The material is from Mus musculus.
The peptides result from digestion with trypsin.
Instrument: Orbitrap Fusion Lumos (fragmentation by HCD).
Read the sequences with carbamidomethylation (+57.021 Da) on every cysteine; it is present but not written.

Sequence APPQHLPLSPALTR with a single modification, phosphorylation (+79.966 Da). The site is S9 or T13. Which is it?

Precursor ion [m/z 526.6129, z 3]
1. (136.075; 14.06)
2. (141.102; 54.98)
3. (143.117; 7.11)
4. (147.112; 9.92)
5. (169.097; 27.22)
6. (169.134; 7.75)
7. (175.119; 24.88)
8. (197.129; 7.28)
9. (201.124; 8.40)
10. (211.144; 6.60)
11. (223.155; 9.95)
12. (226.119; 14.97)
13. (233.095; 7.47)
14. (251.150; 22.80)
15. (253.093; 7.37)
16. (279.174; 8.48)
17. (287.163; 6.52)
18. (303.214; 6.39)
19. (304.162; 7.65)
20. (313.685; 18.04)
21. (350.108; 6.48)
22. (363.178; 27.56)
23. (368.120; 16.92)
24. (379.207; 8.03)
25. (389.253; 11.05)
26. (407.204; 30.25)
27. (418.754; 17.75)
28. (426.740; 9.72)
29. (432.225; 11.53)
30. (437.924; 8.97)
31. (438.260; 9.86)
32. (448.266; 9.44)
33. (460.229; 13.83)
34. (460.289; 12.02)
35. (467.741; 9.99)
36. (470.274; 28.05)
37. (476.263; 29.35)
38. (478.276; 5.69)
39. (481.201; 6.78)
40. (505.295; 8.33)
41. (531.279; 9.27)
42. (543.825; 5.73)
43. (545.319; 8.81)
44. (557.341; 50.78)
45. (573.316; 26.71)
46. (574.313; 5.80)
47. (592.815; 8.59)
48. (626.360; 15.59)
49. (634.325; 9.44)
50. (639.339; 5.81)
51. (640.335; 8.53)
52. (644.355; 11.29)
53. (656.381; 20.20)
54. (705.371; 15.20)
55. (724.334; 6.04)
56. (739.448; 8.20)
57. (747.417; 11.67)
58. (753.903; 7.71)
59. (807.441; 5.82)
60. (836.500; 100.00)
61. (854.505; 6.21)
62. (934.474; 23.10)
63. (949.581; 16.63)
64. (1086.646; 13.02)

The site turns out to be S9: APPQHLPLS[Phospho]PALTR. Ion(s) y(3) at 389.253, y(4) at 460.289 and y(5) at 557.341: match for S9, no match for T13.

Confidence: 0.99
Fragment ions: 836.500: y(8)-H3PO4, 141.102: a(2), 557.341: y(5), 476.263: internal-PQHL, 363.178: internal-PQH, 169.097: b(2), 573.316: internal-PPQHL, 175.119: y(1), 934.474: y(8), 251.150: internal-HL, 656.381: y(12)-H3PO4 2+, 313.685: y(6)-H3PO4 2+, 418.754: y(8)-H3PO4 2+, 949.581: y(9)-H3PO4, 626.360: y(6)-H3PO4, 705.371: y(12) 2+, 226.119: internal-PQ, 460.229: internal-PPQH, 1086.646: y(10)-H3PO4, 460.289: y(4), 644.355: b(6), 389.253: y(3), 467.741: y(8) 2+, 223.155: internal-HL-CO, 592.815: y(10) 2+, 279.174: y(5) 2+, 739.448: y(7)-H3PO4, 379.207: internal-QHL, 753.903: y(13) 2+, 211.144: internal-LP, 854.505: b(8), 724.334: y(6), 543.825: y(10)-H3PO4 2+